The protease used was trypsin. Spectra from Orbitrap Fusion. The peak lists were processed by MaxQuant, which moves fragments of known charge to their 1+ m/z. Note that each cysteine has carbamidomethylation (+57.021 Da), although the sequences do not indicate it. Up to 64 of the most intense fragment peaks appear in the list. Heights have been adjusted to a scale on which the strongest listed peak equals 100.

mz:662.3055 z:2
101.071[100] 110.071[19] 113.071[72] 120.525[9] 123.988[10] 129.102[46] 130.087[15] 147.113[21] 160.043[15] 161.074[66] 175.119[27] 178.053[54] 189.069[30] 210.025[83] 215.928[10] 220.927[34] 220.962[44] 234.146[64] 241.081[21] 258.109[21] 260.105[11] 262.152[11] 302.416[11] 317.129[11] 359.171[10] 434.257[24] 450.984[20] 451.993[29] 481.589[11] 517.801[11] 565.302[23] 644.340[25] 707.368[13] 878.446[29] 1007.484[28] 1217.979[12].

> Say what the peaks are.
147.113 (y1) | 234.146 (y2) | 434.257 (y4) | 565.302 (y5) | 707.368 (y7) | 878.446 (y9) | 1007.484 (y10) | 189.069 (b2) | 317.129 (b3) | 129.102 (y1-H2O) | 130.087 (y1-NH3) | 161.074 (a2) | 101.071 (Imm-Q)

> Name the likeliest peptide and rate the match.
GMQEGNAAMSISK (very high)

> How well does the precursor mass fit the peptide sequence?
The m/z should be 662.3052 in theory, so the error is +0.4 ppm.

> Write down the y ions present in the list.
y1, y2, y4, y5, y7, y9 and y10.

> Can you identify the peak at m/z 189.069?
You are looking at b2 at m/z 189.069, which corresponds to the first 2 residues (GM), charge 1+.